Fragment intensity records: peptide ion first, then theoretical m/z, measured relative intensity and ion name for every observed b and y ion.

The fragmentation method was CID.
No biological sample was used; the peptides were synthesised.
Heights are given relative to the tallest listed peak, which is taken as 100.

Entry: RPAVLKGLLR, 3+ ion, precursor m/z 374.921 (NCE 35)
1. 175.119  6 (y1)
2. 201.147  1 (y3^2)
3. 212.637  1 (b4^2)
4. 229.658  1 (y4^2)
5. 254.161  1 (b2)
6. 269.179  1 (b5^2)
7. 288.203  8 (y2)
8. 293.705  16 (y5^2)
9. 325.198  5 (b3)
10. 333.227  2 (b6^2)
11. 350.247  7 (y6^2)
12. 361.737  4 (b7^2)
13. 399.782  1 (y7^2)
14. 401.287  6 (y3)
15. 418.279  2 (b8^2)
16. 424.267  32 (b4)
17. 435.300  1 (y8^2)
18. 458.309  100 (y4)
19. 474.821  2 (b9^2)
20. 483.827  7 (y9^2)
21. 537.351  63 (b5)
22. 586.404  14 (y5)
23. 665.446  3 (b6)
24. 699.488  2 (y6)
25. 722.467  1 (b7)
26. 798.556  1 (y7)
27. 869.593  1 (y8)
28. 966.646  1 (y9)

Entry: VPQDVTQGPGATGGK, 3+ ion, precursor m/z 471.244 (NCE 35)
1. 147.113  1 (y1)
2. 181.605  1 (y4^2)
3. 197.128  1 (b2)
4. 204.134  1 (y2)
5. 217.124  1 (y5^2)
6. 261.156  2 (y3)
7. 294.161  100 (y7^2)
8. 322.672  41 (y8^2)
9. 325.187  1 (b3)
10. 362.203  7 (y4)
11. 386.701  12 (y9^2)
12. 433.241  8 (y5)
13. 437.225  30 (y10^2)
14. 440.214  6 (b4)
15. 486.759  1 (y11^2)
16. 490.262  20 (y6)
17. 539.282  77 (b5)
18. 544.273  2 (y12^2)
19. 587.315  58 (y7)
20. 608.302  3 (y13^2)
21. 640.330  29 (b6)
22. 644.336  62 (y8)
23. 768.389  56 (b7)
24. 772.395  3 (y9)
25. 825.410  68 (b8)
26. 979.484  1 (b10)
27. 1050.521  1 (b11)

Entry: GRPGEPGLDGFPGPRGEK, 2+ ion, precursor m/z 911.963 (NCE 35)
1. 276.155  1 (y2)
2. 311.183  1 (b3)
3. 333.177  1 (y3)
4. 368.204  1 (b4)
5. 440.220  1 (b9^2)
6. 472.751  1 (y9^2)
7. 489.278  1 (y4)
8. 497.247  11 (b5)
9. 530.265  1 (y10^2)
10. 586.331  1 (y5)
11. 586.807  1 (y11^2)
12. 590.791  1 (b12^2)
13. 615.317  1 (y12^2)
14. 643.352  1 (y6)
15. 651.321  1 (b7)
16. 663.844  1 (y13^2)
17. 728.365  1 (y14^2)
18. 740.405  5 (y7)
19. 745.879  7 (b15^2)
20. 764.405  2 (b8)
21. 774.389  2 (b16^2)
22. 805.402  5 (y16^2)
23. 838.911  17 (b17^2)
24. 879.432  100 (b9)
25. 883.453  5 (y17^2)
26. 887.473  1 (y8)
27. 936.453  1 (b10)
28. 944.495  69 (y9)
29. 1059.522  2 (y10)
30. 1083.522  6 (b11)
31. 1172.606  1 (y11)
32. 1180.575  1 (b12)
33. 1229.627  1 (y12)
34. 1237.596  1 (b13)
35. 1326.680  14 (y13)
36. 1334.649  1 (b14)
37. 1455.723  1 (y14)
38. 1490.750  1 (b15)
39. 1512.744  1 (y15)
40. 1609.797  7 (y16)
41. 1676.814  1 (b17)

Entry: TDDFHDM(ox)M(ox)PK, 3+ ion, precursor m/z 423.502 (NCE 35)
1. 147.113  1 (y1)
2. 217.082  15 (b2)
3. 244.166  1 (y2)
4. 269.622  1 (y4^2)
5. 308.622  2 (b5^2)
6. 327.135  1 (y5^2)
7. 332.109  7 (b3)
8. 366.135  4 (b6^2)
9. 391.201  1 (y3)
10. 395.665  13 (y6^2)
11. 439.653  1 (b7^2)
12. 469.199  36 (y7^2)
13. 479.177  1 (b4)
14. 513.171  1 (b8^2)
15. 526.712  100 (y8^2)
16. 538.236  5 (y4)
17. 561.697  3 (b9^2)
18. 584.226  92 (y9^2)
19. 616.236  1 (b5)
20. 653.263  4 (y5)
21. 731.263  1 (b6)
22. 790.322  1 (y6)
23. 1025.334  1 (b8)

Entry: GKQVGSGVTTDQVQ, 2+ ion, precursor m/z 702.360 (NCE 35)
1. 246.145  5 (y2)
2. 314.182  4 (b3)
3. 357.201  3 (b8^2)
4. 374.203  6 (y3)
5. 413.251  27 (b4)
6. 458.248  1 (b10^2)
7. 470.272  12 (b5)
8. 489.230  7 (y4)
9. 557.304  22 (b6)
10. 579.791  25 (b12^2)
11. 590.278  9 (y5)
12. 614.326  7 (b7)
13. 629.325  100 (b13^2)
14. 691.326  29 (y6)
15. 713.394  47 (b8)
16. 790.394  3 (y7)
17. 814.442  25 (b9)
18. 847.416  12 (y8)
19. 915.489  21 (b10)
20. 934.448  9 (y9)
21. 991.469  47 (y10)
22. 1030.516  20 (b11)
23. 1090.537  9 (y11)
24. 1158.575  24 (b12)
25. 1218.596  9 (y12)
26. 1257.643  35 (b13)

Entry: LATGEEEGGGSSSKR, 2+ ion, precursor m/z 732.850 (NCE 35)
1. 286.176  2 (b3)
2. 303.214  2 (y2)
3. 343.198  1 (b4)
4. 368.191  1 (y8^2)
5. 390.246  5 (y3)
6. 432.712  2 (y9^2)
7. 472.240  3 (b5)
8. 477.278  7 (y4)
9. 497.233  6 (y10^2)
10. 561.755  5 (y11^2)
11. 564.310  7 (y5)
12. 590.265  33 (y12^2)
13. 601.283  4 (b6)
14. 621.331  12 (y6)
15. 640.789  100 (y13^2)
16. 645.794  1 (b14^2)
17. 676.308  33 (y14^2)
18. 678.353  19 (y7)
19. 735.374  5 (y8)
20. 787.347  2 (b8)
21. 844.368  1 (b9)
22. 864.417  45 (y9)
23. 901.390  1 (b10)
24. 988.422  1 (b11)
25. 993.460  40 (y10)
26. 1075.454  1 (b12)
27. 1122.502  9 (y11)
28. 1162.486  2 (b13)
29. 1179.524  15 (y12)
30. 1280.571  11 (y13)
31. 1290.581  4 (b14)
32. 1351.608  1 (y14)

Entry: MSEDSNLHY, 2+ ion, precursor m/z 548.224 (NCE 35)
1. 182.081  5 (y1)
2. 219.080  31 (b2)
3. 319.140  18 (y2)
4. 348.122  7 (b3)
5. 432.224  9 (y3)
6. 439.188  5 (y7^2)
7. 457.687  26 (b8^2)
8. 463.149  23 (b4)
9. 482.704  12 (y8^2)
10. 633.299  30 (y5)
11. 664.224  3 (b6)
12. 748.326  56 (y6)
13. 777.308  5 (b7)
14. 877.369  100 (y7)
15. 914.367  9 (b8)
16. 964.401  81 (y8)